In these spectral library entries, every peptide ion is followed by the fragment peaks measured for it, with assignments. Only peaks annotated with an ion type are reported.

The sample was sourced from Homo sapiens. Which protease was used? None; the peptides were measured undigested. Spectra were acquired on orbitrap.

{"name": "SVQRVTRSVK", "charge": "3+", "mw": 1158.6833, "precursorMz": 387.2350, "ms2": {"84.045": [1.6, "imm(Q-NH3)"], "84.082": [18.2, "imm(K-NH3)"], "129.103": [10.7, "y1-H2O"], "130.087": [7.9, "y1-NH3"], "147.113": [5.6, "y1"], "159.113": [40.4, "a2"], "187.109": [4.4, "b2"], "381.234": [2.0, "parent-H2O^3"], "478.295": [11.2, "y8-H2O^2"], "507.298": [6.4, "b9^2"], "827.485": [10.9, "b7"], "914.516": [14.2, "b8"], "956.569": [35.9, "y8-NH3"], "973.591": [75.3, "y8"], "1054.652": [3.9, "y9-H2O"], "1072.661": [30.6, "y9"], "1159.692": [100.0, "parent"]}}
How sure: near certain, 99%

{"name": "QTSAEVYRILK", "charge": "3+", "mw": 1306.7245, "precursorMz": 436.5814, "ms2": {"102.055": [24.9, "imm(E)"], "129.103": [100.0, "y1-H2O"], "136.076": [32.2, "imm(Y)"], "147.113": [34.0, "y1"], "260.197": [20.7, "y2"], "396.260": [21.0, "y6^2"], "451.777": [24.3, "y7-H2O^2"], "460.782": [80.2, "y7^2"], "496.302": [31.1, "y8^2"], "515.771": [33.8, "b9-H2O^2"], "539.818": [27.0, "y9^2"], "692.444": [32.8, "y5"], "791.514": [29.4, "y6"], "917.449": [68.3, "b8-H2O"]}}
How sure: near certain, 99%

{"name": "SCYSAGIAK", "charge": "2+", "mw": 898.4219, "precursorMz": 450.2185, "ms2": {"84.082": [13.9, "imm(K-NH3)"], "86.097": [100.0, "imm(L/I)"], "129.103": [24.3, "y1-H2O"], "130.087": [7.4, "y1-NH3"], "136.076": [89.9, "imm(Y)"], "141.066": [14.3, "internal-SA-H2O"], "143.118": [20.1, "internal-GI-CO"], "147.113": [16.2, "y1"], "159.077": [12.0, "internal-SA"], "163.054": [74.7, "a2"], "171.113": [13.5, "internal-GI"], "191.049": [32.8, "b2"], "200.140": [7.8, "y2-H2O"], "218.151": [25.7, "y2"], "223.108": [6.6, "internal-YS-CO"], "242.151": [7.2, "internal-AGI"], "251.103": [6.0, "internal-YS"], "329.183": [5.0, "internal-SAGI"], "355.201": [5.7, "y7^2"], "379.163": [5.4, "internal-YSAG"], "388.257": [12.6, "y4"], "459.294": [25.2, "y5"], "546.327": [67.1, "y6"], "709.391": [47.9, "y7"]}}
How sure: near certain, 99%